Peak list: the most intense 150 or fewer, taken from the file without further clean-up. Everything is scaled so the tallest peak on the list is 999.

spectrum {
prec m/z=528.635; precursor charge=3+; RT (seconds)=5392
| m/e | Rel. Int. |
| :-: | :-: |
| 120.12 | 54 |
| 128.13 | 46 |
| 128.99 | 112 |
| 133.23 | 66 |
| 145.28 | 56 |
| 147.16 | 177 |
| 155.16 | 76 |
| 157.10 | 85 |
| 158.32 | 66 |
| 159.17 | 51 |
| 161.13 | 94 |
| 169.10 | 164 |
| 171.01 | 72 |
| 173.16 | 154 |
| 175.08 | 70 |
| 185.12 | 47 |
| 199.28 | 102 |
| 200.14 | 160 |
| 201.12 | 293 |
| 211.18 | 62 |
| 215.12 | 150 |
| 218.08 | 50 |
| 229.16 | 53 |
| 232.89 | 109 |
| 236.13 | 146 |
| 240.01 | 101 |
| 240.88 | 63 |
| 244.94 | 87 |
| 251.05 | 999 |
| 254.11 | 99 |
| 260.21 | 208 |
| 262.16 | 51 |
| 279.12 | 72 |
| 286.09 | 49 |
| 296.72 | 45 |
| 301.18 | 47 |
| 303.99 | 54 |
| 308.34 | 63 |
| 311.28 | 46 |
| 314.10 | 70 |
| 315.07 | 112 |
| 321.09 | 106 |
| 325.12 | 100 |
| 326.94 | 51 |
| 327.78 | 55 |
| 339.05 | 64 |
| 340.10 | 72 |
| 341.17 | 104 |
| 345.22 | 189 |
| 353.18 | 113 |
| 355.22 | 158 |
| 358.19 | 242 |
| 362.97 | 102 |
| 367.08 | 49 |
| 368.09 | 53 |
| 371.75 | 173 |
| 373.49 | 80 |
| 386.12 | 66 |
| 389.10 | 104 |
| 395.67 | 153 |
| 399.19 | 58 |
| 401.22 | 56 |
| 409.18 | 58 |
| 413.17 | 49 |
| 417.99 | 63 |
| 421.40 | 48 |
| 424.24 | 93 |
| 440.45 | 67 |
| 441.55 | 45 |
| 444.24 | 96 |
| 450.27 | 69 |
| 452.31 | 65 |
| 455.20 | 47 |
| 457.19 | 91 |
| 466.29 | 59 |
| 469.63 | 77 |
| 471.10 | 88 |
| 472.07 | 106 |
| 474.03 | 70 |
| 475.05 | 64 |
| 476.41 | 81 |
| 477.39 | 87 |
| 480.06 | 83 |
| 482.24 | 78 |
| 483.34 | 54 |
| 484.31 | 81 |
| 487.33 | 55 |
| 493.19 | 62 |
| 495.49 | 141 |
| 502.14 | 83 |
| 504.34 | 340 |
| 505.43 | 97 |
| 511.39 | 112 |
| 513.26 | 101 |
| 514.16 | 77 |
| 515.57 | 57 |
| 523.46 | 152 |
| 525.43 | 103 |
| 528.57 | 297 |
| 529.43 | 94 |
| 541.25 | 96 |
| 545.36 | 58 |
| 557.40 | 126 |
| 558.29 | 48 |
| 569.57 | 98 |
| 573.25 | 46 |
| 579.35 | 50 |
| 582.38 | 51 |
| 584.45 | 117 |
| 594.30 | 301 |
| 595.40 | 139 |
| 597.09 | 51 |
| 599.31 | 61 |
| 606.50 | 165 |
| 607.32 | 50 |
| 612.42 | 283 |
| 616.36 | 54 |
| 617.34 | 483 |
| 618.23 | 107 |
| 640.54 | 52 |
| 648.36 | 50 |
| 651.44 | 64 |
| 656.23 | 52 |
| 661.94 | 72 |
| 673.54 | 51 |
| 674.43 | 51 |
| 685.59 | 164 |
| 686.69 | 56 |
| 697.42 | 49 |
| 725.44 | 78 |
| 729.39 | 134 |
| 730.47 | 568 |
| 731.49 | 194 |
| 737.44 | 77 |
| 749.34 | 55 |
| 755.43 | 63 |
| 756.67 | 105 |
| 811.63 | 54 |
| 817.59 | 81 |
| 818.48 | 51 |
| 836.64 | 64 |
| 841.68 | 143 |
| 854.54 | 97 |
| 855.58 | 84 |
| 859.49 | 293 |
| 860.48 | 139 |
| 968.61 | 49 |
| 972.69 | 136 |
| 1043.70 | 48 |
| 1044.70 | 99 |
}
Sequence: VTATPAALELIDELK (prob. 99%)
PTMs: none | Backbone bonds with an ion: 10 of 14 | Measured neutral mass: 1582.883 Da
Ion assignments: 147.16 [y1] | 173.16 [a2] | 201.12 [b2] | 260.21 [y2] | 345.22 [a4] | 355.22 [b4-H2O] | 452.31 [b5-H2O] | 484.31 [b10++] | 504.34 [y4] | 505.43 [y4 13C] | 594.30 [b7-H2O] | 595.40 [b7-H2O 13C] | 606.50 [y11++] | 612.42 [b7] | 617.34 [y5] | 618.23 [y5 13C] | 725.44 [b8] | 730.47 [y6] | 731.49 [y6 13C] | 854.54 [b9] | 859.49 [y7] | 860.48 [y7 13C] | 1043.70 [y9]

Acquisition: Taxonomy: Methylorubrum extorquens PA1. Conditions of this sample: strain: PA1; material: bacterial cells; setting: in planta (Arabidopsis thaliana phyllosphere). Proteins were proteolysed with trypsin. The measurements used Orbitrap Fusion as the mass spectrometer and HCD for fragmentation. The fragment scans are low resolution (about ±0.5 m/z).